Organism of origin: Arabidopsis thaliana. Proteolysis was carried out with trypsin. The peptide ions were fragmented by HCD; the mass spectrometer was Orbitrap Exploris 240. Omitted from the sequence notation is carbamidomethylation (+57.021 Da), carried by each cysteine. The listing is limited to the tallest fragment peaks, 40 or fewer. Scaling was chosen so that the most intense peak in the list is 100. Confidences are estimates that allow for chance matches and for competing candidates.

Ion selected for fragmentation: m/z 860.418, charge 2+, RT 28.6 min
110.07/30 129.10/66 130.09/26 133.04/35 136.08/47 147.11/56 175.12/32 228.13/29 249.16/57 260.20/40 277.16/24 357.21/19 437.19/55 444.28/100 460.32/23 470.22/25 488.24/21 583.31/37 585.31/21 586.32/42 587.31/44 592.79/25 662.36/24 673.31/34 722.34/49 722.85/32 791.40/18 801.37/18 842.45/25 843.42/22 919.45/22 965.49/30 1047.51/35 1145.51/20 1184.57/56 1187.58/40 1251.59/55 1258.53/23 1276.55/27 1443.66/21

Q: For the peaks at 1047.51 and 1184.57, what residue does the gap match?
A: It works out to 137.06, which fits histidine (H) (residue mass 137.06).

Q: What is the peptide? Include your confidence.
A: YICVHQQESMPSLK, 0.99

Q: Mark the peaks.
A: 147.11 -> y1 +K, 260.20 -> y2 +L, 444.28 -> y4 +PS, 662.36 -> y6 +SM, 791.40 -> y7 +E, 919.45 -> y8 +Q, 1047.51 -> y9 +Q, 1184.57 -> y10 +H, 592.79 -> y10^2, 1443.66 -> y12 +CV, 722.34 -> y12^2, 277.16 -> b2 +YI, 437.19 -> b3 +C, 673.31 -> b5 +VH, 801.37 -> b6 +Q, 1145.51 -> b9 +QES, 1276.55 -> b10 +M, 129.10 -> y1-H2O, 130.09 -> y1-NH3, 1258.53 -> b10-H2O, 249.16 -> a2, 110.07 -> immonium H, 133.04 -> immonium C(cam), 136.08 -> immonium Y

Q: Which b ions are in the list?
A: b2, b3, b5, b6, b9 and b10.

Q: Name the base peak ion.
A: m/z 444.28 is assigned as y4, that is, the last 4 residues (PSLK), charge 1+.

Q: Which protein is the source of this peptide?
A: (thale cress) hypothetical protein (At5g48790, A0A178UIU7), residues 293 to 306; it is shared, with other genes numbering 1.

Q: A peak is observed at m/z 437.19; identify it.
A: It is b3 at m/z 437.19: the first 3 residues (YIC), charge 1+.